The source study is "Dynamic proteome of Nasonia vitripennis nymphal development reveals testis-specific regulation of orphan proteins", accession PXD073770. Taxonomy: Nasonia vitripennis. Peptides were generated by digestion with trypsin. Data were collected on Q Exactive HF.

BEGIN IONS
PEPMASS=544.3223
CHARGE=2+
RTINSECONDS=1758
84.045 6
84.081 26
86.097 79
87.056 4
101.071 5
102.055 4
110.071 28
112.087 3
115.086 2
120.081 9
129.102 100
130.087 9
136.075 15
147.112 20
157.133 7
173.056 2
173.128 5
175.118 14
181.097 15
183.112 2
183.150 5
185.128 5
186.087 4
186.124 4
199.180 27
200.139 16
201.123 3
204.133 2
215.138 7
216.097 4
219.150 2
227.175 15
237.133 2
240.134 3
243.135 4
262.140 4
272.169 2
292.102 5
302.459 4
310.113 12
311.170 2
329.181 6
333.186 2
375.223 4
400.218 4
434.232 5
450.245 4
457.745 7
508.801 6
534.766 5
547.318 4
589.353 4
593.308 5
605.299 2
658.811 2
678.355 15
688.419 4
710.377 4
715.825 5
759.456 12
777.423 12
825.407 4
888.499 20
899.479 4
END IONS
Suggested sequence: AKEAVTLLDK
Probability: 99%
Alternative assignments: none close
Modifications: none; Chemical formula: C48H86N12O16; Calculated monoisotopic mass: 1086.6285 Da; Explained intensity: 52%; Bonds covered: 8 of 9; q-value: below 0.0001; Neutral mass: 1086.630 Da
Peak annotations:
129.102 y1-H2O
86.097 imm L/I
84.081 imm K-NH3
888.499 y8
147.112 y1
200.139 b2
759.456 y7
130.087 y1-NH3
329.181 b3
84.045 imm E-H2O
508.801 y9^2
589.353 y5
400.218 b4
375.223 y3
688.419 y6
262.140 y2
102.055 imm E
311.170 b3-H2O
183.112 b2-NH3